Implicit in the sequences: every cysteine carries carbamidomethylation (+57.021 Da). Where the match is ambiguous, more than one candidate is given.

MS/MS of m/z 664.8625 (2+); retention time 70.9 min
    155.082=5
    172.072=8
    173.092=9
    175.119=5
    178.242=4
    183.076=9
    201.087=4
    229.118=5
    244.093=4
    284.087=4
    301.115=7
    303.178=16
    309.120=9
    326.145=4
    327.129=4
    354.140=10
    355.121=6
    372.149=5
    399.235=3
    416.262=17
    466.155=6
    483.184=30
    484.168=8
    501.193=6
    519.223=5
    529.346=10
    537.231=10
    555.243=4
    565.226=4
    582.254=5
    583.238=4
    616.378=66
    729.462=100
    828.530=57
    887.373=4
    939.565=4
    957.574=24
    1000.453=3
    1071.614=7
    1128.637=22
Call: EAGNEVISIIGAR
Confidence: almost certain
Modified residues: none; Theoretical neutral mass: 1327.7096 Da; Bonds covered: 10 of 12; Residues the ladder does not order: E1-A2, G11-A12
Annotated peaks: 729.462 (y7) | 616.378 (y6) | 828.530 (y8) | 483.184 (b5-H2O) | 957.574 (y9) | 1128.637 (y11) | 416.262 (y4) | 303.178 (y3) | 529.346 (y5) | 354.140 (b4-H2O) | 183.076 (b2-H2O) | 173.092 (a2) | 172.072 (internal GN) | 484.168 (b5-NH3) | 301.115 (internal GNE) | 1071.614 (y10) | 355.121 (b4-NH3) | 501.193 (b5) | 229.118 (internal EV) | 582.254 (b6-H2O) | 175.119 (y1) | 372.149 (b4) | 201.087 (b2) | 244.093 (internal NE) | 939.565 (y9-H2O) | 583.238 (b6-NH3) | 399.235 (y4-NH3)

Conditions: Origin (species): Moorella thermoacetica ATCC 39073. Sample details: strain: ATCC 39073. Protease for the digest: trypsin. The instrument was Orbitrap Fusion Lumos, and the fragmentation method was HCD.